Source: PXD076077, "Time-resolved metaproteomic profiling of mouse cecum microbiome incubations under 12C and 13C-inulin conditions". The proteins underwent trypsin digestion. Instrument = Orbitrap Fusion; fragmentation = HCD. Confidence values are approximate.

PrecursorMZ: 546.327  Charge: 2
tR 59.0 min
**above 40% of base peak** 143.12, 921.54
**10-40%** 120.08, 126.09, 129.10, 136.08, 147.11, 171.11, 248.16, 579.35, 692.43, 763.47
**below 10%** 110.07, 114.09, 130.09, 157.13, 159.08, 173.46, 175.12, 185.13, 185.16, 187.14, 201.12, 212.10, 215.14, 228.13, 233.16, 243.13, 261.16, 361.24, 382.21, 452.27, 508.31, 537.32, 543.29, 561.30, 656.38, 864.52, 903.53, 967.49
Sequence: GIGTALAFITK
Assignment confidence: 99%
Elemental formula: C51H86N12O14
Intensity explained: 76%
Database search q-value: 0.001
Observed mass: 1090.639 Da
Specificity: one end was not made by the enzyme
Residues the ladder does not order: G1-I2
Explained peaks: 143.12: a2; 921.54: y9; 120.08: imm F; 763.47: y7; 171.11: b2; 692.43: y6; 579.35: y5; 248.16: y2; 147.11: y1; 129.10: y1-H2O; 508.31: y4; 452.27: y9-H2O++; 361.24: y3; 903.53: y9-H2O; 537.32: prec-H2O++; 228.13: b3; 215.14: int(IT); 130.09: y1-NH3; 157.13: int(AL-CO); 159.08: int(GT); 187.14: int(IT-CO); 261.16: int(FI); 864.52: y8; 382.21: b5-H2O; 185.13: int(AL); 233.16: int(FI-CO)